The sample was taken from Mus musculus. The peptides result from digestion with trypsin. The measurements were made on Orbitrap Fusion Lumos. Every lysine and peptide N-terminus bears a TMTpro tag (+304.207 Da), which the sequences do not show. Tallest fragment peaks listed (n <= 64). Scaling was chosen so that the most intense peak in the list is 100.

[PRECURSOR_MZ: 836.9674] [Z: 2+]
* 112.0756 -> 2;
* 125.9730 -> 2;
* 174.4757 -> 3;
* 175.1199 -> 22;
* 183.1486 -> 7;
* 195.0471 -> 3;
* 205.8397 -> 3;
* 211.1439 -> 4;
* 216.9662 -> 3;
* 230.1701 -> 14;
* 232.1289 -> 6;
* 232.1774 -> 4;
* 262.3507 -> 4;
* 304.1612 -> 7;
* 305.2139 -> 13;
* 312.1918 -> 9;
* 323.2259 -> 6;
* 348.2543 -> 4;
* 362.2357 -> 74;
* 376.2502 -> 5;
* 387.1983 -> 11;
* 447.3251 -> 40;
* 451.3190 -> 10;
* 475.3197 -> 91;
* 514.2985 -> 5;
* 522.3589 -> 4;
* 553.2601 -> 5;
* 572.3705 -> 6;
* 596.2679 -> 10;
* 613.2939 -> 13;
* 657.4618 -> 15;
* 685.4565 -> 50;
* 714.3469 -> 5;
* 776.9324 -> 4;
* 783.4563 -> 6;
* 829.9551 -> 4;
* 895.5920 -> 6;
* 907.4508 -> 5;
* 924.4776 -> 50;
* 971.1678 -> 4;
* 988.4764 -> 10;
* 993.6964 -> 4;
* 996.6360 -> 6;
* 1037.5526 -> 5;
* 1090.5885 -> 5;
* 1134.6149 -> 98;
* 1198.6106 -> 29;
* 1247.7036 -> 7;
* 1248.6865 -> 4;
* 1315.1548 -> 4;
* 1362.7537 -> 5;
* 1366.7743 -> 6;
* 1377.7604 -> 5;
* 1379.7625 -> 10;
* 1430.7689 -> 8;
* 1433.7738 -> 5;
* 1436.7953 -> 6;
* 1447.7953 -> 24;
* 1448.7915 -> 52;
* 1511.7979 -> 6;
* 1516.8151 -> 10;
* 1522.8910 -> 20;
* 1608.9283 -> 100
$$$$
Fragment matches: 175.12 [y1]; 304.16 [y2]; 988.48 [y8]; 1198.61 [y10]; 362.24 [b1]; 475.32 [b2]; 572.37 [b3]; 685.46 [b4]; 895.59 [b6]; 996.64 [b7]; 387.20 [y3-CH4SO]; 613.29 [y5-CH4SO]; 924.48 [y8-CH4SO]; 1134.61 [y10-CH4SO]; 1247.70 [y11-CH4SO]; 447.33 [a2]; 657.46 [a4]; 312.19 [internal-PIT]; 305.21 [whole tag]
Likeliest peptide: GIPIPITPEM[Oxidation]ER
Probability: 0.99
Close rivals: none in contention
PTMs: oxidation on M10
Theoretical neutral mass: 1671.9190 Da
Share of listed intensity explained: 58%
Bond coverage: 8 of 11
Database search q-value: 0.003
Protein: Nebulin (Neb, A0A571BF58)
Protein positions: 7075-7086
Species: Mus musculus